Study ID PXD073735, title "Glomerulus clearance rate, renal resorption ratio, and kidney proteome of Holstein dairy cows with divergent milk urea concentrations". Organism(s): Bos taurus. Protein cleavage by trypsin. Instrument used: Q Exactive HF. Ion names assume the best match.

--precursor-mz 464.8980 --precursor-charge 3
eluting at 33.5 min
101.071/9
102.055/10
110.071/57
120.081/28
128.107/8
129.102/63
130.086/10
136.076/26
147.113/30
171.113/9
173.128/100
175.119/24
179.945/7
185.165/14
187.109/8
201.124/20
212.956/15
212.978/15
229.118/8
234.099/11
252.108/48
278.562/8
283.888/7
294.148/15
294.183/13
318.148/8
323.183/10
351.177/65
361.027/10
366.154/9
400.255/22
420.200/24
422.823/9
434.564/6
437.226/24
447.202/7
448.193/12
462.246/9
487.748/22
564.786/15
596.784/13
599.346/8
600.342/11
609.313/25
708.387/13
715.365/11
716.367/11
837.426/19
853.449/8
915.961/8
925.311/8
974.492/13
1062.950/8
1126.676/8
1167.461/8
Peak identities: 175.119 -> y1 | 462.246 -> y3 | 609.313 -> y4 | 708.387 -> y5 | 837.426 -> y6 | 974.492 -> y7 | 487.748 -> y7^2+ | 596.784 -> y9^2+ | 201.124 -> b2 | 564.786 -> y9-CH4SO^2+ | 173.128 -> a2 | 318.148 -> internal VAM[Oxidation] | 102.055 -> immonium E | 110.071 -> immonium H | 120.081 -> immonium F
Possible sequences:
1. TVAM[Oxidation]HEVFLC[Propionamide]R: 99%
Mods: oxidation on M4 and propionamide on C10
Theoretical neutral mass: 1391.6690 Da
Error: +2.3 ppm
Share of listed intensity explained: 38%
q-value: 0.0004
Observed mass: 1391.672 Da